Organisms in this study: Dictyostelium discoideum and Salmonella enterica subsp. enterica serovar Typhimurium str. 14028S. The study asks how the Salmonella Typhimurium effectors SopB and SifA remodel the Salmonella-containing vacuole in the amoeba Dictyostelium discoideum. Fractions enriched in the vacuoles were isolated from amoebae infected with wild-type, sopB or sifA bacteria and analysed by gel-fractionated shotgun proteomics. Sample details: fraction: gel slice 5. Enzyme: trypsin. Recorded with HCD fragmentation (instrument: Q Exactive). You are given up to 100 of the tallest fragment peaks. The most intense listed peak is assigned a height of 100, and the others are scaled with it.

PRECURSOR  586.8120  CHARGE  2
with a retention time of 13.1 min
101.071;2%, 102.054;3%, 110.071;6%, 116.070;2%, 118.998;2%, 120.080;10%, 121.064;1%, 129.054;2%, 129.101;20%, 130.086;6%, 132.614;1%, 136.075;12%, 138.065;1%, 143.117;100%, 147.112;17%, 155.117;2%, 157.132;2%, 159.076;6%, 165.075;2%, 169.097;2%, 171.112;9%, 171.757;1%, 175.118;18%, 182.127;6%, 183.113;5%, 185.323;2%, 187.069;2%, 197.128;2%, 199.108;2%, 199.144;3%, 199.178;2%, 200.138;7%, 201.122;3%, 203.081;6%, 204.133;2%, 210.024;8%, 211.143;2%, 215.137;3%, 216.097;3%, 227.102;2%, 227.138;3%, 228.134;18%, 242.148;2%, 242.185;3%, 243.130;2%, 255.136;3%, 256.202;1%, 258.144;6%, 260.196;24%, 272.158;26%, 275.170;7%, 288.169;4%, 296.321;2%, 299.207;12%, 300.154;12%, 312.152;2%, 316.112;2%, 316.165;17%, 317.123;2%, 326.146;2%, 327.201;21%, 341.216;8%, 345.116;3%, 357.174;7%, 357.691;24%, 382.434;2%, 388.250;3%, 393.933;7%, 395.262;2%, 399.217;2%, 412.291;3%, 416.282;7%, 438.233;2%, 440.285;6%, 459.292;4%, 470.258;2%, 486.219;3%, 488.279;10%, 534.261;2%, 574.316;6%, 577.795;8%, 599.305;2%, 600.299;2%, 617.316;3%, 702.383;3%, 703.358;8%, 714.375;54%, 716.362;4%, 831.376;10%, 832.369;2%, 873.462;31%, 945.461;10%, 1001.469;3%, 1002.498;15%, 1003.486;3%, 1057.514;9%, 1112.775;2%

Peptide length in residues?
The peptide is 10 residues long.

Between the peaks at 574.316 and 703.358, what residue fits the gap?
Observed difference: 129.042. Matching residue: glutamate (E). Residue mass: 129.043.

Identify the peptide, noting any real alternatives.
(+57.02)-LEGLEDALQK (prob. 0.90)

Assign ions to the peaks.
{"y1": 147.11, "y2": 275.17, "y3": 388.25, "y4": 459.29, "y5": 574.32, "y6": 703.36, "y8": 873.46, "y9": 1002.50, "b1": 171.11, "b2": 300.15, "b3": 357.17, "b4": 470.26, "b5": 599.31, "y1-18": 129.10, "y1-17": 130.09, "y2-17": 258.14, "a1": 143.12, "a2": 272.16, "int EDA": 316.11, "imm(Q)": 101.07, "imm(E)": 102.05}

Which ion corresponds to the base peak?
At m/z 143.117 the ion is a1, which denotes the first residue (L), charge 1+, minus CO.

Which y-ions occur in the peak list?
y1, y2, y3, y4, y5, y6, y8 and y9.

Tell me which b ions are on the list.
b1, b2, b3, b4 and b5.

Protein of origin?
Keratin, type II cytoskeletal 6A (KRT6A, P02538, Homo sapiens), residues 427 to 436 (other genes whose proteins hold it: 1).